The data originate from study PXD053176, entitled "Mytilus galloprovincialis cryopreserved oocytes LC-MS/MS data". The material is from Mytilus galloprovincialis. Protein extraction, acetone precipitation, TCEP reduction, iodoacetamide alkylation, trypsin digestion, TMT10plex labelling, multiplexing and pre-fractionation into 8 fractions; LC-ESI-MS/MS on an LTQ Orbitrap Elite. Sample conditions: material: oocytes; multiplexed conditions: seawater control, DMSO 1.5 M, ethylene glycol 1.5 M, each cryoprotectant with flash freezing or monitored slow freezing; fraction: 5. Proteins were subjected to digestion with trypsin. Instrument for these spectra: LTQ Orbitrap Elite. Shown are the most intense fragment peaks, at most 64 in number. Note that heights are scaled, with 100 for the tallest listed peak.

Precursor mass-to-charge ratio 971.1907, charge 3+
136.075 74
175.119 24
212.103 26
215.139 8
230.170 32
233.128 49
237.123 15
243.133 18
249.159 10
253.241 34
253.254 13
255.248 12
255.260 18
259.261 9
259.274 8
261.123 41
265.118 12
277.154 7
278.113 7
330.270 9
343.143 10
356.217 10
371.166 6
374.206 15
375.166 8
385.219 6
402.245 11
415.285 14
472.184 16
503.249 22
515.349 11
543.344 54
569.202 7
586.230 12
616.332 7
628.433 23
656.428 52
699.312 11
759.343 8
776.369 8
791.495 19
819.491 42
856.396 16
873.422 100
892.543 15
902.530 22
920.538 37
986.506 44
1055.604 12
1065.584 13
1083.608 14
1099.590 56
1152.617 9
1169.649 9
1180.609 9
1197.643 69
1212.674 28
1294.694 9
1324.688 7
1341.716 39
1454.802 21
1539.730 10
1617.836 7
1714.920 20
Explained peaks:
y1: 175.119
y3: 402.245
y6: 776.369
y7: 873.422
y8: 986.506
y9: 1099.590
y10: 1212.674
y11: 1341.716
y12: 1454.802
y14: 1714.920
b2: 415.285
b3: 543.344
b4: 656.428
b5: 819.491
b6: 920.538
b7: 1083.608
b8: 1197.643
b9: 1294.694
y3-NH3: 385.219
y6-NH3: 759.343
y7-NH3: 856.396
y11-NH3: 1324.688
b6-H2O: 902.530
b7-H2O: 1065.584
b8-NH3: 1180.609
a1: 330.270
a3: 515.349
a4: 628.433
a5: 791.495
a6: 892.543
a7: 1055.604
a8: 1169.649
internal-NP: 212.103
internal-IE-CO: 215.139
internal-PY-CO: 233.128
internal-YT-CO: 237.123
internal-IE: 243.133
internal-LY-CO: 249.159
internal-PY: 261.123
internal-YT: 265.118
internal-LY: 277.154
internal-YN: 278.113
internal-PNM: 343.143
internal-IEI: 356.217
internal-PYI: 374.206
internal-YNP: 375.166
internal-PNME: 472.184
internal-PYIE: 503.249
internal-PNMEN: 586.230
internal-PYIEI: 616.332
internal-PNMENI: 699.312
Y immonium: 136.075
cleaved tag: 230.170
Proposed sequence: K[+229.1629]GQLYTYNPYIEIIIPNMENIR (confidence 99%)
Mods: a TMT 6/10/11-plex tag on K1; Elemental formula: C131[13C]4H212N31[15N]O37S; Monoisotopic mass: 2910.5516 Da; Intensity explained: 90%; Backbone bonds with an ion: 17 of 21; Neutral mass: 2910.550 Da